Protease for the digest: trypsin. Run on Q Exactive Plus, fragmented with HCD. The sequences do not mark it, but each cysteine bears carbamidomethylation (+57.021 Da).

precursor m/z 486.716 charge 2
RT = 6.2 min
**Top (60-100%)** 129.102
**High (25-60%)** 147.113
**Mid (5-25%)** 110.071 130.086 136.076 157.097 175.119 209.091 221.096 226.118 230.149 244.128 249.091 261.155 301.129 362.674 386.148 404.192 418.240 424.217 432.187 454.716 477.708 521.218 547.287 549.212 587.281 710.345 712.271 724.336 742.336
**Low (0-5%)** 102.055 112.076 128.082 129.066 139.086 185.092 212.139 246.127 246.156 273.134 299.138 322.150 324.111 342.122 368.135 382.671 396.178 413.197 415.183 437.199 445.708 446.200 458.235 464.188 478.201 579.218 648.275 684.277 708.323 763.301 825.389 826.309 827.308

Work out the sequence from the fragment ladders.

From precursor m/z 486.716 and charge 2+, the neutral mass comes to 971.417 Da.

In the y series, reading runs from the C-terminus and begins at water plus a proton (19.018):
y1 147.113: +128.095 = K
y2 261.155: +114.042 = N
y3 424.217: +163.062 = Y
y4 587.281: +163.064 = Y
y5 724.336: +137.055 = H
y6 825.389: +101.053 = T
What remains between the final y ion and the whole peptide (MH+)? 147.04 = M(+15.99)

The b ions, taken from the N-terminus, build up from a proton (1.007):
b2 249.091: +248.084 = tentatively M(+15.99) + T, order unknown
b3 386.148: +137.057 = H
b4 549.212: +163.064 = Y
b5 712.271: +163.059 = Y
b6 826.309: +114.038 = N
MH+ - H2O - last b ion: 128.11 = K

The matching peptide is M[Oxidation]THYYNK; 971.417 Da is its calculated mass.

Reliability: 99%
Annotation: 110.07 [imm. H], 129.10 [y1-H2O], 130.09 [y1-NH3], 136.08 [imm. Y], 147.11 [y1], 185.09 [b2-CH4SO], 221.10 [a2], 244.13 [y2-NH3], 249.09 [b2], 261.16 [y2], 273.13 [int HY-CO], 301.13 [int HY], 322.15 [b3-CH4SO], 362.67 [y5 2+], 368.14 [b3-H2O], 386.15 [b3], 404.19 [y6-H2O 2+], 413.20 [y6 2+], 424.22 [y3], 454.72 [precursor-CH4SO 2+], 477.71 [precursor-H2O 2+], 478.20 [precursor-NH3 2+], 521.22 [a4], 549.21 [b4], 587.28 [y4], 648.28 [b5-CH4SO], 684.28 [a5], 712.27 [b5], 724.34 [y5], 825.39 [y6], 826.31 [b6], 827.31 [b6 isotope]